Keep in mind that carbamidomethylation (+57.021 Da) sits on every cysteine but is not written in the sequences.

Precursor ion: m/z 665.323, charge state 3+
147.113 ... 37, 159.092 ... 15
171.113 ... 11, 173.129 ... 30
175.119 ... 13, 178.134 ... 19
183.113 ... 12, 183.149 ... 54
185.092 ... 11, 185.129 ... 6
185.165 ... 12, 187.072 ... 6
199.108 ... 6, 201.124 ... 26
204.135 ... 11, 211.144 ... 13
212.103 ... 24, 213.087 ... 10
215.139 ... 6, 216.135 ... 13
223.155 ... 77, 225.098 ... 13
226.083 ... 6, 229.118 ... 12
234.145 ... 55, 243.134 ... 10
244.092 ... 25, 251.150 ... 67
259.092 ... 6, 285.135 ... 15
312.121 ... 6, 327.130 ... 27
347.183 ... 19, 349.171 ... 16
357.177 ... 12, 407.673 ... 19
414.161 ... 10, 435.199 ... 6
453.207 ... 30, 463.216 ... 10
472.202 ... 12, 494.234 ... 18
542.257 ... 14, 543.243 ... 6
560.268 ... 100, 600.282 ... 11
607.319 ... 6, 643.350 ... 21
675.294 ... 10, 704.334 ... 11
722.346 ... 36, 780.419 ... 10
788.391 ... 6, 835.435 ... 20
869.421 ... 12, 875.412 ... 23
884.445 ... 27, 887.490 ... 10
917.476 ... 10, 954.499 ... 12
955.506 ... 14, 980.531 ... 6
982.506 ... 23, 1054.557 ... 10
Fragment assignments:
mz,ion
147.113,y1 +K
234.145,y2 +S
349.171,y3 +D
463.216,y4 +N
560.268,y5 +P
675.294,y6 +D
875.412,y8 +SI
251.150,b2 +HL
494.234,b4 +NE
607.319,b5 +I
722.346,b6 +D
835.435,b7 +L
982.506,b8 +F
216.135,y2-H2O
542.257,y5-H2O
543.243,y5-NH3
347.183,b3-H2O
704.334,b6-H2O
223.155,a2
954.499,a8
173.129,internal-SI-CO
183.113,internal-SI-H2O
185.092,internal-DP-CO
201.124,internal-SI
212.103,internal-PN
213.087,internal-DP
215.139,internal-EI-CO
225.098,internal-HS
226.083,internal-NE-H2O
229.118,internal-ID
243.134,internal-EI
244.092,internal-NE
285.135,internal-FH
327.130,internal-DPN
357.177,internal-LNE
414.161,internal-PNDS
453.207,internal-HSID
472.202,internal-NEID
955.506,a8 13C
Matches:
1. HLNEIDLFHSIDPNDSK	firm
Modifications: none
Monoisotopic mass: 1992.9541 Da
Share of listed intensity explained: 73%
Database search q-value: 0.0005
Order taken from the database: H1-L2, N3-E4, S10-I11

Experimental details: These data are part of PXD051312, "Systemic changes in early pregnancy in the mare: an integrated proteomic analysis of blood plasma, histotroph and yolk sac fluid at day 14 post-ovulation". The sample was taken from Equus caballus. Proteolysis: trypsin. Ion dissociation was performed by HCD.